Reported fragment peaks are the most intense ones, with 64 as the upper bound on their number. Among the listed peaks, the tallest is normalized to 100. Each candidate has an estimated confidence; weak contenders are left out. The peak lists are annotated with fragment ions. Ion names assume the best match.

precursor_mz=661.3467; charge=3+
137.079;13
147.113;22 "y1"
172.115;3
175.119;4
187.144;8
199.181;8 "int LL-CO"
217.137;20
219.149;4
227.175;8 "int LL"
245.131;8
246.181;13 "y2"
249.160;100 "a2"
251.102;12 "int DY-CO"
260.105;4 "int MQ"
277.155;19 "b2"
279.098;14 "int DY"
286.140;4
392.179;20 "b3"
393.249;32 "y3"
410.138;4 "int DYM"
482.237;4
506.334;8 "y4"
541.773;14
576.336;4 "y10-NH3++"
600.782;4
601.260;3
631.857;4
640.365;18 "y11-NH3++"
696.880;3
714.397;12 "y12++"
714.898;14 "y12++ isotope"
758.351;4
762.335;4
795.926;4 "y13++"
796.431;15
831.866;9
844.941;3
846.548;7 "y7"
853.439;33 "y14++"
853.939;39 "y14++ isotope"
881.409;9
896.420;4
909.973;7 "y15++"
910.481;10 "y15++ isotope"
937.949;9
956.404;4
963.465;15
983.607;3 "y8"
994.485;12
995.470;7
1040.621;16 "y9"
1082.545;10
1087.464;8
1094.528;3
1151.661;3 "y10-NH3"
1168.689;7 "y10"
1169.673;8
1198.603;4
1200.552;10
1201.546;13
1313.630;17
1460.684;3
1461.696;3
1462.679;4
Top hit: YLDYMQQGHNLLIFVK (almost certain)
Elemental formula: C93H140N22O24S
Monoisotopic mass: 1981.0132 Da
Mass error: +2.6 ppm
Order taken from the database: M5-Q6, N10-L12

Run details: The sample is from Homo sapiens. Conditions of this sample: material: peripheral blood mononuclear cell nuclear extract; treatment: none (nuclear proteome); extract: nuclear extract, FASP digest; method: label-free, SAX fractionation; fraction: SAX pH 4. Digested with trypsin. Tandem mass spectra were obtained by HCD.